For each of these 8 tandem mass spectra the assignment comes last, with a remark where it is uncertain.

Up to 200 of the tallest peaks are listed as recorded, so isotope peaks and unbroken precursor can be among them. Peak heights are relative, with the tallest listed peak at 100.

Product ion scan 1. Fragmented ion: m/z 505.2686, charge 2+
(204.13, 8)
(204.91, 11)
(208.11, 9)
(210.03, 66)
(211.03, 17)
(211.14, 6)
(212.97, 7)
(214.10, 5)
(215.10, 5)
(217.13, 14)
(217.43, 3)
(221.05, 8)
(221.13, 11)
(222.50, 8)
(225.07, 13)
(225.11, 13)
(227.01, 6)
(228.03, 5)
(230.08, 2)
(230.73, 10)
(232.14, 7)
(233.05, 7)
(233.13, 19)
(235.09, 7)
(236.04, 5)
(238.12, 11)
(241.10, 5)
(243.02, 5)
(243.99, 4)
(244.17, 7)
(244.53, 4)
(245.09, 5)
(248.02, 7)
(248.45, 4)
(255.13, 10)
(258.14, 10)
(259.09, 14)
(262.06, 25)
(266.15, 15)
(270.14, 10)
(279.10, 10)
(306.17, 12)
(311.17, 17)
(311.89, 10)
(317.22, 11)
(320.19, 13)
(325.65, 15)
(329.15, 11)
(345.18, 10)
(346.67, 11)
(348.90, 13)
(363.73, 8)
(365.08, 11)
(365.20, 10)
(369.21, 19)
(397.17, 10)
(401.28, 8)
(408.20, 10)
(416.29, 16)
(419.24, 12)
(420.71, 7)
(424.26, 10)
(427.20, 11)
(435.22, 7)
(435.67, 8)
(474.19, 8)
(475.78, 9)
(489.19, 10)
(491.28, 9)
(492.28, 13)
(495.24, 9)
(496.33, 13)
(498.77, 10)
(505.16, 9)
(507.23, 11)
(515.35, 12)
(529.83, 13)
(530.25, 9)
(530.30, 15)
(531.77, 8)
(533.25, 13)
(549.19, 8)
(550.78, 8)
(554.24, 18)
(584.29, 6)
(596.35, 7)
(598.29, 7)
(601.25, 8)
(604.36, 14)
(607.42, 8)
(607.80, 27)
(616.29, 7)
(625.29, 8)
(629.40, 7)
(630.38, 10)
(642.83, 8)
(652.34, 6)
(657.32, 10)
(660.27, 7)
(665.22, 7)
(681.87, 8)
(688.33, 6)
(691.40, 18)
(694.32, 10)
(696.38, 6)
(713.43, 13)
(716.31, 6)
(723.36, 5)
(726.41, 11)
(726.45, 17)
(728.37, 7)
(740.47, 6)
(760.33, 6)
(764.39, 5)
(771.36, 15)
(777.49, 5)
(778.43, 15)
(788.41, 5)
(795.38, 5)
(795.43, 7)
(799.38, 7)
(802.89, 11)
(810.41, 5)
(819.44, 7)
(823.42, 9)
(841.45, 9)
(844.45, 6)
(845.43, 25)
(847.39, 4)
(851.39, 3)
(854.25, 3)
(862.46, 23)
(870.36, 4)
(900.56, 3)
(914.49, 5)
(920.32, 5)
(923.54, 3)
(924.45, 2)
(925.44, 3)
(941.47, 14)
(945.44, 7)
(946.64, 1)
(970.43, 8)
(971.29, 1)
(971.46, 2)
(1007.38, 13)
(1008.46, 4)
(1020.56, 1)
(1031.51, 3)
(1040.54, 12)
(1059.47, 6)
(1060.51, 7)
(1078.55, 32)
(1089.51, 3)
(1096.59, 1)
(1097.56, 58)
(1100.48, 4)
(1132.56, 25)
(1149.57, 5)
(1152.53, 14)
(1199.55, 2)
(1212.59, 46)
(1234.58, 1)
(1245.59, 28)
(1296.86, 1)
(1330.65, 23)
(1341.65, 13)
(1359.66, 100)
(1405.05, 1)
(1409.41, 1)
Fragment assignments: y3 at 317.22, y5 at 491.28, y6 at 604.36, y7 at 691.40, y9 at 862.46, y8-NH3 at 788.41, y9-H2O at 844.45, y9-NH3 at 845.43
Candidate: FGNSISSVAK, 0.85; something unlisted, 0.15
Precursor error: -1.3 ppm | Bond coverage: 5 of 9 | Organism: Saccharomyces cerevisiae

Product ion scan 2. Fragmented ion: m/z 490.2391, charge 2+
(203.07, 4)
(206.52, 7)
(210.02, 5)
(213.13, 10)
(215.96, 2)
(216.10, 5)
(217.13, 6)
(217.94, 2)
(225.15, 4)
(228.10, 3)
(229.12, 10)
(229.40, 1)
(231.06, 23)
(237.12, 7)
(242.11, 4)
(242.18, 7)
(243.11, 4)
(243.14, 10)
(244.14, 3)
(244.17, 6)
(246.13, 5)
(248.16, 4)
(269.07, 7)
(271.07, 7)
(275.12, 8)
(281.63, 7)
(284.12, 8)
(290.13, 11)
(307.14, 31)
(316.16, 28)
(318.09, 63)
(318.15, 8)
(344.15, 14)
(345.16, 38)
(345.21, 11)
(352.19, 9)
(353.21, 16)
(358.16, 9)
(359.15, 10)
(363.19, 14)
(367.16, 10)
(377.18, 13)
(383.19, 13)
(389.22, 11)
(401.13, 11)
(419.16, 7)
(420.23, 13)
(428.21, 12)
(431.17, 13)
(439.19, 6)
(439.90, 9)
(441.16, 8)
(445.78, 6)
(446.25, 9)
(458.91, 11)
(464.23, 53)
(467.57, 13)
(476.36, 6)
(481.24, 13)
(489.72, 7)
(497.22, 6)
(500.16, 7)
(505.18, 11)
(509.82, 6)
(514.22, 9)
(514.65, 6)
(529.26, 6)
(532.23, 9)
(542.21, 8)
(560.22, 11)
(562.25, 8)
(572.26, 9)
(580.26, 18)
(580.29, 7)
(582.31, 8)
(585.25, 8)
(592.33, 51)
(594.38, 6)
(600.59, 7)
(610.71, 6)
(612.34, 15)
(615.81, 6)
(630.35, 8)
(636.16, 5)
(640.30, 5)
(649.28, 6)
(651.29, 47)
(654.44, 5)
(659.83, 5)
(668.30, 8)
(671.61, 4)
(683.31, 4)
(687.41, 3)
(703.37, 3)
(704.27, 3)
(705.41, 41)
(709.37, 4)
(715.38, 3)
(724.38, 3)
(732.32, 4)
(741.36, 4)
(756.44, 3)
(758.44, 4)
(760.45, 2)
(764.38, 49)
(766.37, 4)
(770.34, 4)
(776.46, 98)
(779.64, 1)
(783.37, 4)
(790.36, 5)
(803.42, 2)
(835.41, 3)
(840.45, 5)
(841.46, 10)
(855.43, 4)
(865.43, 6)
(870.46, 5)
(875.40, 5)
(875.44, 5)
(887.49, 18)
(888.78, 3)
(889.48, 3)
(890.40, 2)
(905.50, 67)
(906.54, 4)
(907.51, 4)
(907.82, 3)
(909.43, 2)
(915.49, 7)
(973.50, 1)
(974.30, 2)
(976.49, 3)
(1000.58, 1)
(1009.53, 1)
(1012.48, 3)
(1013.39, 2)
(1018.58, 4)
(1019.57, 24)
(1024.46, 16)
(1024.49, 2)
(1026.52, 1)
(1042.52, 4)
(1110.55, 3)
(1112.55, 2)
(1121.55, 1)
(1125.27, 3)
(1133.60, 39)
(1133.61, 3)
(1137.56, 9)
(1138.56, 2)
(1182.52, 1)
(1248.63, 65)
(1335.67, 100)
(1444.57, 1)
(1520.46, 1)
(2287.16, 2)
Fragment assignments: y2 at 307.14, y3 at 420.23, y4 at 580.26, y5 at 651.29, y6 at 764.38, y7 at 865.43, b2 at 216.10, y4-H2O at 562.25, b4-NH3 at 383.19, parent-H2O^2 at 481.24
Candidate: NTLAC(cam)IC(cam)K, 0.90
Precursor error: +1.0 ppm | Bond coverage: 6 of 7 | Organism: Saccharomyces cerevisiae

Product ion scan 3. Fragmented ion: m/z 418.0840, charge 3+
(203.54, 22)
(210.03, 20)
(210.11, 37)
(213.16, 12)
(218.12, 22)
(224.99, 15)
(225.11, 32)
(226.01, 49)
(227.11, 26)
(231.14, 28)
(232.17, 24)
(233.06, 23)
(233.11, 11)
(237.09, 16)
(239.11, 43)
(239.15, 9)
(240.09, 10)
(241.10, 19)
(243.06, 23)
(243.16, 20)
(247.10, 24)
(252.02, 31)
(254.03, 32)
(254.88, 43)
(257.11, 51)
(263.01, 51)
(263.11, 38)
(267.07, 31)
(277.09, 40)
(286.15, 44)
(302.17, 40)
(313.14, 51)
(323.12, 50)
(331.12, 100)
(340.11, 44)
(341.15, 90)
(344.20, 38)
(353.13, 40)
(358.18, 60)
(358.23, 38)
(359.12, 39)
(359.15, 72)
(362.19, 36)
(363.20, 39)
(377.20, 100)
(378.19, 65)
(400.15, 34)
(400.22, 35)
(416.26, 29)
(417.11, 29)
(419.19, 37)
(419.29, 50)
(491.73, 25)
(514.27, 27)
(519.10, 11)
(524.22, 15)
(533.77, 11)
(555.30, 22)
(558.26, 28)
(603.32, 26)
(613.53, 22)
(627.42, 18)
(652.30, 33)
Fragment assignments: none made
Candidate: no peptide assigned

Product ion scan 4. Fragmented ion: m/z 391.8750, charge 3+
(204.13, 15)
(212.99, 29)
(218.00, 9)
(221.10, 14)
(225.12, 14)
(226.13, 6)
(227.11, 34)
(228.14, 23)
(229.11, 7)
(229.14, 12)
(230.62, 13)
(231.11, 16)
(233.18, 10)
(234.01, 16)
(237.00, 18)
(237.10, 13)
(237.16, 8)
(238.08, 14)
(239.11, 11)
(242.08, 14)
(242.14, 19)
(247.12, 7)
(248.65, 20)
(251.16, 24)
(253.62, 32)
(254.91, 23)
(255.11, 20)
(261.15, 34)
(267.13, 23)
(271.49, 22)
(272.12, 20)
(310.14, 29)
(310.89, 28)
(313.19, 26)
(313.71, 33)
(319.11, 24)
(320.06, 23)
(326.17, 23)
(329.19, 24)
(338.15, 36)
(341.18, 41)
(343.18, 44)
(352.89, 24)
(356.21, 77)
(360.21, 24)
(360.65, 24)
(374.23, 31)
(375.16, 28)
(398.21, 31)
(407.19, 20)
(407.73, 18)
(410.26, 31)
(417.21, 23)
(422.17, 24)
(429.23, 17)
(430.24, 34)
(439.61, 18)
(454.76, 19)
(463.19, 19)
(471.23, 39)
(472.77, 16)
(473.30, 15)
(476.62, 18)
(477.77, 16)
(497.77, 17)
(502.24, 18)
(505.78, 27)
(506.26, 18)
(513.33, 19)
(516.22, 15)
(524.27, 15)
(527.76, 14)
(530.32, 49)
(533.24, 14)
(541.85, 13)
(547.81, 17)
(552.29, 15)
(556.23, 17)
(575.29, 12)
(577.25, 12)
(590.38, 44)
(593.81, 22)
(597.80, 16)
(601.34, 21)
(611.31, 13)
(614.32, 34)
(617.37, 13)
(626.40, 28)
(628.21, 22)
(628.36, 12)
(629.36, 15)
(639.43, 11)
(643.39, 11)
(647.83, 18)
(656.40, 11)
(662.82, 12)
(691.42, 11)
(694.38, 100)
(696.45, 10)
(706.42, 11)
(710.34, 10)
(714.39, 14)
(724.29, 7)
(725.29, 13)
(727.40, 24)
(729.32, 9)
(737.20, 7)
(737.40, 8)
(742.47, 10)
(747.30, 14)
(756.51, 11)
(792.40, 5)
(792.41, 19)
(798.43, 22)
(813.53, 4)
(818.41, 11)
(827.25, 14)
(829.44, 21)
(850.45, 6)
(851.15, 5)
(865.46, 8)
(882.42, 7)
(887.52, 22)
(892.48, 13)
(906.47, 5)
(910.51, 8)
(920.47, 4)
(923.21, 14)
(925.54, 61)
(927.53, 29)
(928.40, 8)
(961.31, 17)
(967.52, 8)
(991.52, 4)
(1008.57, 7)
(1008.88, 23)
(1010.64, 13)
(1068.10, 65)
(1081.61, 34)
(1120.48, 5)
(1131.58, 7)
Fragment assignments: none made
Candidate: unassigned

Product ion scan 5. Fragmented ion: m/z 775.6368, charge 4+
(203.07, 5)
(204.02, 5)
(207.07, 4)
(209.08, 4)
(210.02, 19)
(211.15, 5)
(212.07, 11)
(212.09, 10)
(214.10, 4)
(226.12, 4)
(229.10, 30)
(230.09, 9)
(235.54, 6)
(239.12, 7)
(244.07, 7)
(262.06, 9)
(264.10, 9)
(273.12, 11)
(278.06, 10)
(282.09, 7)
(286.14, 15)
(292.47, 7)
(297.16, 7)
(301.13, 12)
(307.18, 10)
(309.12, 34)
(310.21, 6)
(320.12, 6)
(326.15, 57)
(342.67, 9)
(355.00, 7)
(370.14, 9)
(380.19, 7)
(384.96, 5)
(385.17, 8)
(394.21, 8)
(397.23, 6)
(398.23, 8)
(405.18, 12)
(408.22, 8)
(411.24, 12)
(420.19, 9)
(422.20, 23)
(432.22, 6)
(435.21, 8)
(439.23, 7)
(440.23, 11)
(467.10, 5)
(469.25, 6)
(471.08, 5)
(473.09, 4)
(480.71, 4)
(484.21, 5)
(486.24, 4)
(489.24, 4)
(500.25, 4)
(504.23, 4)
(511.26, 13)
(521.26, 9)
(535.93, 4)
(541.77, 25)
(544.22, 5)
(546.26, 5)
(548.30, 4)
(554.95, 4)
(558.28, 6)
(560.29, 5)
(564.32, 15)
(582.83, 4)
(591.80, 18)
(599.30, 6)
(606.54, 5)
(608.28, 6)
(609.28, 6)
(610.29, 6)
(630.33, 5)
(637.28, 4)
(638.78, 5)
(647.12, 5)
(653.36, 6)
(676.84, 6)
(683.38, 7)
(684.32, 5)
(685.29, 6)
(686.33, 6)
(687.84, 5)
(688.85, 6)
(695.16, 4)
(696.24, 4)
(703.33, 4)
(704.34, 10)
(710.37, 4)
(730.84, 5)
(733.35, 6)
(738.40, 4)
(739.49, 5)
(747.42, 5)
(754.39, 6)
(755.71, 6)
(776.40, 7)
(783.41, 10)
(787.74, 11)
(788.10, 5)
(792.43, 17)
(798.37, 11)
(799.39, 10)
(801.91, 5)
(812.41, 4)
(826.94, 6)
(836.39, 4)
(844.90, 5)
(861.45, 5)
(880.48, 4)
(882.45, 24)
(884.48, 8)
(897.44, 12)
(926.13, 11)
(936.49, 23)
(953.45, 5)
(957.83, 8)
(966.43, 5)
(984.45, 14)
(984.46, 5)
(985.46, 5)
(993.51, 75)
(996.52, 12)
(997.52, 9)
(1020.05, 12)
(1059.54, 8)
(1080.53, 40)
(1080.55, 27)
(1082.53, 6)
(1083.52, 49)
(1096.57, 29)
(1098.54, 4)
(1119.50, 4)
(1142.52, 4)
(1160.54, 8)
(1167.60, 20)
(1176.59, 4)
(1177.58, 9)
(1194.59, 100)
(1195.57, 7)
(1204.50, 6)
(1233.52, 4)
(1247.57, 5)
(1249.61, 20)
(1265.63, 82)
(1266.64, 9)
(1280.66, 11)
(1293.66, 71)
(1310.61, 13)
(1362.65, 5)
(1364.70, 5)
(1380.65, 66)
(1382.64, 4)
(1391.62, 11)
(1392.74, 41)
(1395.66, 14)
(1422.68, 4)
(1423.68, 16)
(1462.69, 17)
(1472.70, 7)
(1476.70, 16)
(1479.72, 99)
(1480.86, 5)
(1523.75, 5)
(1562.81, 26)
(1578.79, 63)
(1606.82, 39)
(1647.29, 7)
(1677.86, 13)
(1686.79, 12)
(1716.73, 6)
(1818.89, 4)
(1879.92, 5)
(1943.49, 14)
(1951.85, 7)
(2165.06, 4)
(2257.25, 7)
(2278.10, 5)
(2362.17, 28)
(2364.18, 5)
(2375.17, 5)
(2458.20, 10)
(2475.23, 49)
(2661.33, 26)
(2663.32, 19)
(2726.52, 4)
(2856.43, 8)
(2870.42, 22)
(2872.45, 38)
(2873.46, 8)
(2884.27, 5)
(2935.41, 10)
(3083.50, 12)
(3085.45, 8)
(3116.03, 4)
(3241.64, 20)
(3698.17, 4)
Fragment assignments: y3 at 408.22, y4 at 564.32, y6 at 792.43, y7^2 at 440.23, y8 at 936.49, y9 at 993.51, y10 at 1080.55, y11 at 1194.59, y12 at 1265.63, y13 at 1380.65, y14 at 1479.72, y15 at 1578.79, y16 at 1677.86, y22^3 at 787.74, y23 at 2475.23, y24 at 2661.33, y26^3 at 957.83, b2 at 229.10, b3 at 326.15, b4 at 439.23, b12 at 1422.68, b20^2 at 1082.53, y7-H2O at 861.45, y11-H2O at 1176.59, y11-NH3 at 1177.58, y13-H2O at 1362.65, y14-NH3 at 1462.69, y20-NH3^2 at 1080.53, y23-NH3 at 2458.20, b2-NH3 at 212.07, b3-NH3 at 309.12, b4-NH3 at 422.20, b5-NH3 at 608.28, b12-NH3^2 at 703.33, b14-H2O^2 at 801.91, b27-H2O at 2935.41, a4 at 411.24, int(ANS) at 273.12, int(VDA) at 286.14, int(WN) at 301.13, int(PLW) at 397.23, int(RDDL) at 500.25, int(NPLW) at 511.26, y12 isotope at 1266.64
Candidate: NNPLWNPSRDDLVVVDANSGGSLDRFNK, 0.99
Precursor error: +0.4 ppm | Bond coverage: 18 of 27 | Organism: Saccharomyces cerevisiae

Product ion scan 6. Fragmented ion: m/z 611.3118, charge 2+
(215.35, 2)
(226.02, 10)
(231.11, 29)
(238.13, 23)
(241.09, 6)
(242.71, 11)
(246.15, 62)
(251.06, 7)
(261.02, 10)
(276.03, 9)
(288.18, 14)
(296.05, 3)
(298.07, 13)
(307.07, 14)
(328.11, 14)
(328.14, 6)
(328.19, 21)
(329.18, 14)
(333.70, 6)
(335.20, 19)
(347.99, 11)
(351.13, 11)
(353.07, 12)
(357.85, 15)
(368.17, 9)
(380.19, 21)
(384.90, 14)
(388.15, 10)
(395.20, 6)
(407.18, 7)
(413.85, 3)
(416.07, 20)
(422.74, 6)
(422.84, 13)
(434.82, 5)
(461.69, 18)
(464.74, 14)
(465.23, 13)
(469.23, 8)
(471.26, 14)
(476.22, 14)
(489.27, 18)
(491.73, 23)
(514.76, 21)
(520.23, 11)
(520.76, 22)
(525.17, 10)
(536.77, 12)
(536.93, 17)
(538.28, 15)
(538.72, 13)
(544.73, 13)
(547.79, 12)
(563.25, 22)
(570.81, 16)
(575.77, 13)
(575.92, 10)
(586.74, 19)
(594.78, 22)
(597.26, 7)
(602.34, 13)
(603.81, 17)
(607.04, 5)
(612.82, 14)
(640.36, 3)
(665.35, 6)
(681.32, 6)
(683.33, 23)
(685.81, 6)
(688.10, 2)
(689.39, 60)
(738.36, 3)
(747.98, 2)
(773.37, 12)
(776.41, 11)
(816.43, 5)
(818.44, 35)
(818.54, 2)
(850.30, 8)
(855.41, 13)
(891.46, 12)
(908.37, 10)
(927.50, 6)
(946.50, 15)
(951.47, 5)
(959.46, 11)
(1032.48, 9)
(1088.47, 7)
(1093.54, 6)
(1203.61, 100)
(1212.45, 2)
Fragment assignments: y4 at 489.27, y6 at 689.39, y7 at 818.44, y8 at 946.50, y9 at 1093.54, y4-H2O at 471.26, y8-H2O^2 at 464.74, y8-NH3^2 at 465.23, y9-H2O^2 at 538.28, b8-NH3 at 959.46
Candidate: QFQESLKDAR, 0.95
Precursor error: -4.8 ppm | Bond coverage: 5 of 9 | Organism: Saccharomyces cerevisiae

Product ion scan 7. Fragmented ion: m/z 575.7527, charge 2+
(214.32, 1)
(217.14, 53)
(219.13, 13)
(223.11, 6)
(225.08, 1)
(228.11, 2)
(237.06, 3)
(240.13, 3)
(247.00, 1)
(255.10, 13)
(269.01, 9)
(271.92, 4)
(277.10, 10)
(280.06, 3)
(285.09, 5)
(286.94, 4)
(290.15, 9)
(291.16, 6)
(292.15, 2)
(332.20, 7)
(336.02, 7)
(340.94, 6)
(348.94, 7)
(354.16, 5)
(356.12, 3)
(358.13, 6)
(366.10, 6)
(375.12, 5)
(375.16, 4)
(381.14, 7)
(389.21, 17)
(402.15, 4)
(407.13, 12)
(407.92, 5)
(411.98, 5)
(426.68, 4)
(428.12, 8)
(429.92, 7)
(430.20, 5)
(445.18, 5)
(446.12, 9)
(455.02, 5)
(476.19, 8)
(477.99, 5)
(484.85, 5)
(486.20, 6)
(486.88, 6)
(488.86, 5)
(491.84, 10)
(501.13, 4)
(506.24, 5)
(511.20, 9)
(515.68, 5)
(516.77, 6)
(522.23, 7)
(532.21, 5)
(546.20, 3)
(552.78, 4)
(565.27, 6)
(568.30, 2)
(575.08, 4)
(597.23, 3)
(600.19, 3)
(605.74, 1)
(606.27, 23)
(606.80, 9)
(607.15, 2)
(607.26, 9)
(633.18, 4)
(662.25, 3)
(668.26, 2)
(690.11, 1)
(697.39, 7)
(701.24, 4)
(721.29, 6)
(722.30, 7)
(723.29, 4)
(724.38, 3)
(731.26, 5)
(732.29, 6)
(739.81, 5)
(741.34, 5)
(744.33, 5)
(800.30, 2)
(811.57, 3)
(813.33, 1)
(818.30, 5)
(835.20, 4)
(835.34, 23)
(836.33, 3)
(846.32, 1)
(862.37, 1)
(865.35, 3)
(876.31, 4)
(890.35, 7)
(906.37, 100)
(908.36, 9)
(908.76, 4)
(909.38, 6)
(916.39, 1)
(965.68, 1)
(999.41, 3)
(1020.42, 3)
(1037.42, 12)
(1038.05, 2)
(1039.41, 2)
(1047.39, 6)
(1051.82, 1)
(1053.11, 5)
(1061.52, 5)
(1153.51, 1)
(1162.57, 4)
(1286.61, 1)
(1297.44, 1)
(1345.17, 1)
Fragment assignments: y2 at 290.15, y3 at 389.21, y5 at 606.27, y6 at 721.29, y7 at 835.34, y8 at 906.37, y9 at 1037.42, y4-NH3 at 532.21, y7-NH3 at 818.30, y8-NH3^2 at 445.18, a2 at 217.14
Candidate: IMANDGC(cam)VDR, 0.99
Precursor error: +0.1 ppm | Bond coverage: 7 of 9 | Organism: Saccharomyces cerevisiae

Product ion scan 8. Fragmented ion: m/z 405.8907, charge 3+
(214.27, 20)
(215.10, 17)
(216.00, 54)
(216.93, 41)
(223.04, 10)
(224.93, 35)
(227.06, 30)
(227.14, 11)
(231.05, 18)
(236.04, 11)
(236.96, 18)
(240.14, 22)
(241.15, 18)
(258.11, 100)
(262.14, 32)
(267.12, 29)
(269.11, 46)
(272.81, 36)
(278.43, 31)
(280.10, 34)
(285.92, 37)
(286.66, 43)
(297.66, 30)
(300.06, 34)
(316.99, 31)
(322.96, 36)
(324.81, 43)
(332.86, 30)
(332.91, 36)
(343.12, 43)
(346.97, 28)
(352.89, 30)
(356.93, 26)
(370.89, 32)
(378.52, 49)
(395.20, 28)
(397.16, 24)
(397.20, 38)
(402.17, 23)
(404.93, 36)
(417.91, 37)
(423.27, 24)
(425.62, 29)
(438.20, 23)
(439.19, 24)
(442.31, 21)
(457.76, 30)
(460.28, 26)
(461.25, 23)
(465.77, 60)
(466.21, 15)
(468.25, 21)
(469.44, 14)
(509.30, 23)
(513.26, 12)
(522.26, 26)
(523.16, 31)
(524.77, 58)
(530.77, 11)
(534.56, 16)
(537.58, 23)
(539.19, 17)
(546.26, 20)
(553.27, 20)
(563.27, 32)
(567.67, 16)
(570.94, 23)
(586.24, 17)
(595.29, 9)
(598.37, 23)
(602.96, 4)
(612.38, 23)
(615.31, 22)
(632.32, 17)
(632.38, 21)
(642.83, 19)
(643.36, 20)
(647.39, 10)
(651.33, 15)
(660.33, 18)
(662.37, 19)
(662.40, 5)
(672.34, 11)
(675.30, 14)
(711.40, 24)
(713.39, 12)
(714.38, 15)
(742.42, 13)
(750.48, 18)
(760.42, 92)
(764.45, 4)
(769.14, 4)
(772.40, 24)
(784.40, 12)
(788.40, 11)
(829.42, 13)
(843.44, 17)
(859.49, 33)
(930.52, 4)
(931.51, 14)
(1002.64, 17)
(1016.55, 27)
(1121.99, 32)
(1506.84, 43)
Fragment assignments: y2 at 262.14, y6 at 760.42, y7 at 859.49, y8 at 930.52, y8^2 at 465.77, b2 at 215.10, b7 at 713.39, y6-H2O at 742.42
Candidate: VDAAVEKLQDK, 0.90
Precursor error: -0.3 ppm | Bond coverage: 6 of 10 | Organism: Saccharomyces cerevisiae

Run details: Organism(s): Saccharomyces cerevisiae. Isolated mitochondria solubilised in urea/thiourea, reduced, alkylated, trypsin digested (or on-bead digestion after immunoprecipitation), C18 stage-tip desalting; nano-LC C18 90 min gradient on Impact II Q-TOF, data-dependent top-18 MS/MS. The enzyme used for digestion was trypsin. Note that the instrument was impact II. Processing: isotope clusters collapsed and converted to charge 1; other peaks left as measured.